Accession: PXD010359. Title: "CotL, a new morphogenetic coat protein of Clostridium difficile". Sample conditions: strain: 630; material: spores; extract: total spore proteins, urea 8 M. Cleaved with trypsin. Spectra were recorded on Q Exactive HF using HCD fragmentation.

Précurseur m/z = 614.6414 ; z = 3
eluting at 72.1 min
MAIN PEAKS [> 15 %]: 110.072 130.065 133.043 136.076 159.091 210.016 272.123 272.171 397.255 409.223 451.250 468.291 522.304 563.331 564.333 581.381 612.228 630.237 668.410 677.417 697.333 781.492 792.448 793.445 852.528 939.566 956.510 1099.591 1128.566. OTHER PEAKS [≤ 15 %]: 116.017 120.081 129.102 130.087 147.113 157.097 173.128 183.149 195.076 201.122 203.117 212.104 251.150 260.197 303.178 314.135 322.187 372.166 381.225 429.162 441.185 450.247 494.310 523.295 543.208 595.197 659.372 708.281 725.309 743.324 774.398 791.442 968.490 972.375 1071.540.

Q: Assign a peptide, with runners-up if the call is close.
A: NPDTDSIC(+57.02)SAISLAHLK
Confidence: fairly confident, 95%

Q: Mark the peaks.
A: y1 (147.113), y2 (260.197), y3 (397.255), y4 (468.291), y5 (581.381), y6 (668.410), y7 (781.492), y8 (852.528), y9 (939.566), y10 (1099.591), b2 (212.104), b5 (543.208), b6 (630.237), b7 (743.324), y1-H2O (129.102), y1-NH3 (130.087), b2-NH3 (195.076), b6-H2O (612.228), b7-H2O (725.309), b9-H2O (972.375), int SI-CO (173.128), int SI (201.122), int HL (251.150), int PDT (314.135), int LAH (322.187), int PDTD (429.162), H immonium (110.072), C(cam) immonium (133.043)
Looks chimeric with: VGDYDIIFAGR, charge 2, m/z 613.31; its peaks: b2 (157.097), b3 (272.123), y3 (303.178), y4 (450.247), y5 (563.331), y7 (791.442)